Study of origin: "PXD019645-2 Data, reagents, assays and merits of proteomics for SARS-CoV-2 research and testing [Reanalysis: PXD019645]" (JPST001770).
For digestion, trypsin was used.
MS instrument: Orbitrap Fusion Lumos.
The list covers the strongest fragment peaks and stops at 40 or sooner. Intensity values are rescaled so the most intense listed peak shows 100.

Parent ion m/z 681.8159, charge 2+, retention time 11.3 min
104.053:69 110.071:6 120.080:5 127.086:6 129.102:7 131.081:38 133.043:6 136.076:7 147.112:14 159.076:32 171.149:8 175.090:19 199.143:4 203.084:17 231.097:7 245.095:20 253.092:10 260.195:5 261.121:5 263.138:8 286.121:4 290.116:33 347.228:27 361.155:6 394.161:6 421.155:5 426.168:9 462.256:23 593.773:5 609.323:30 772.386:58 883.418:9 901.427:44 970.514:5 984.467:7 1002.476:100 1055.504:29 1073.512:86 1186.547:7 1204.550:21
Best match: SAMATEYFDSLK
Probability: 99%
Molecular formula: C60H91N13O21S; Mass error: -0.1 ppm; Matched intensity: 89%; Backbone bonds with an ion: 10 of 11; Order not fixed by the main ion series: S1-A2
Peak labels: 147.112 -> y(1) | 260.195 -> y(2) | 347.228 -> y(3) | 462.256 -> y(4) | 609.323 -> y(5) | 772.386 -> y(6) | 901.427 -> y(7) | 1002.476 -> y(8) | 1073.512 -> y(9) | 1204.550 -> y(10) | 159.076 -> b(2) | 290.116 -> b(3) | 361.155 -> b(4) | 129.102 -> y(1)-H2O | 883.418 -> y(7)-H2O | 984.467 -> y(8)-H2O | 1055.504 -> y(9)-H2O | 1186.547 -> y(10)-H2O | 593.773 -> y(10)-H2O 2+ | 131.081 -> a(2) | 175.090 -> int(AM-CO) | 203.084 -> int(AM) | 231.097 -> int(TE) | 394.161 -> int(TEY) | 426.168 -> int(YFD) | 104.053 -> immonium M | 120.080 -> immonium F | 136.076 -> immonium Y